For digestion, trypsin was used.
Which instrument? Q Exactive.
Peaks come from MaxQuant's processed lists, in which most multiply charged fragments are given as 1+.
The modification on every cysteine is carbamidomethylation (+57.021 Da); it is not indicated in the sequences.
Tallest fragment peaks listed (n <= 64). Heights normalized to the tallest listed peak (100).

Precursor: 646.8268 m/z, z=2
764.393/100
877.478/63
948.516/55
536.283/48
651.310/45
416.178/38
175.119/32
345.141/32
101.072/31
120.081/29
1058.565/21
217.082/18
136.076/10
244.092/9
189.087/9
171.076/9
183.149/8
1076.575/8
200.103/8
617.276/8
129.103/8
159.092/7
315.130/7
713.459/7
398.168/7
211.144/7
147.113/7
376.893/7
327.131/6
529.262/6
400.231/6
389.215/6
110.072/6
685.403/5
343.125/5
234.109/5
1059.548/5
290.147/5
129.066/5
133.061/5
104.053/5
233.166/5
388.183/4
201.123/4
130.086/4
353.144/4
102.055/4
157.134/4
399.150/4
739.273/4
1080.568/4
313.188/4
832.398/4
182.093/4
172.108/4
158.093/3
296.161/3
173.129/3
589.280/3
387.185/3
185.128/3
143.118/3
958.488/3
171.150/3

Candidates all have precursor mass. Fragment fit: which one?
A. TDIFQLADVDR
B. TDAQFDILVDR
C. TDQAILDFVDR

Candidate C, TDQAILDFVDR.

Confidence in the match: 99%
Peak identities:
101.072	imm Q
120.081	imm F
157.134	internal-AI-CO
158.093	y1-NH3
172.108	internal-QA-CO
175.119	y1
185.128	internal-AI
189.087	a2
200.103	internal-QA
217.082	b2
244.092	internal-DQ
290.147	y2
313.188	internal-QAI
315.130	internal-DQA
327.131	b3-H2O
345.141	b3
388.183	a4
389.215	y3
398.168	b4-H2O
399.150	b4-NH3
416.178	b4
529.262	b5
536.283	y4
651.310	y5
764.393	y6
877.478	y7
948.516	y8
1058.565	y9-H2O
1059.548	y9-NH3
1076.575	y9